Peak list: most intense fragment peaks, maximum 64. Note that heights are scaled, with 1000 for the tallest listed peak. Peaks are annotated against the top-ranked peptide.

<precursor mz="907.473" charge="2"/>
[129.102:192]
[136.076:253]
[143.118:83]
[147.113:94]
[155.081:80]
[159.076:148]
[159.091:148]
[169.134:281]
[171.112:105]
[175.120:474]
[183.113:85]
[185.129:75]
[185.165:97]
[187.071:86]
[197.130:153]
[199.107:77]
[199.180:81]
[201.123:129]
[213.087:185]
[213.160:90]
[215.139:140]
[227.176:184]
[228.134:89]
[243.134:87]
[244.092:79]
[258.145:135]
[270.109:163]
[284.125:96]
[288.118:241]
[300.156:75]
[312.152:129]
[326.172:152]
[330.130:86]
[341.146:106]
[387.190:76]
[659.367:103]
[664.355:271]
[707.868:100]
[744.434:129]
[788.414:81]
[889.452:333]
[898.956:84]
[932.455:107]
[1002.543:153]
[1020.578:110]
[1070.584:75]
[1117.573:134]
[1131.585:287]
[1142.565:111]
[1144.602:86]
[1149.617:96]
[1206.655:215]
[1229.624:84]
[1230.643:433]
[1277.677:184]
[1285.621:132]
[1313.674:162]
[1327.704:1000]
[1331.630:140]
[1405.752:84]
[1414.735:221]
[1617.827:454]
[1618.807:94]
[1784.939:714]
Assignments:
y1 175.12
y8 744.43
y10 1020.58
y11 1149.62
y12 1206.66
y13 1277.68
y15 1405.75
y17 1617.83
b2 197.13
b10-H2O 889.45
a2 169.13
precursor-NH3^2 898.96
int. DGA 244.09
int. SGL 258.15
int. PDG 270.11
int. GEL 300.16
int. PDGA 341.15
immonium Y 136.08
Ranked matches:
1) PVPDGAAGELYLAGSGLAR (90%)
Calculated mass: 1812.9370 Da
Share of listed intensity explained: 31%
Bonds covered: 8 of 18
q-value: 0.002
Source protein: Tyrocidine synthase 3 (tycC3, A0ABY3YY77)
Position in protein: 1782-1800
Taxon: Streptomyces rimosus

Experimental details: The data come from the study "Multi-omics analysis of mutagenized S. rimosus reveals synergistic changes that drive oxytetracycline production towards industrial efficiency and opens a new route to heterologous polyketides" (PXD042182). The sample is from Streptomyces rimosus subsp. rimosus. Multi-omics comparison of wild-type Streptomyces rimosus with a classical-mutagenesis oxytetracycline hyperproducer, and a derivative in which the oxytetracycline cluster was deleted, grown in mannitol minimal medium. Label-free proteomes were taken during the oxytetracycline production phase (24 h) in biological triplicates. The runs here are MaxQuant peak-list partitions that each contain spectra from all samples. The sample: material: cells. The peptides result from digestion with trypsin. The mass spectrometer used for acquisition was Q Exactive HF. Fragments with a clear isotope pattern were recalculated as singly charged ions.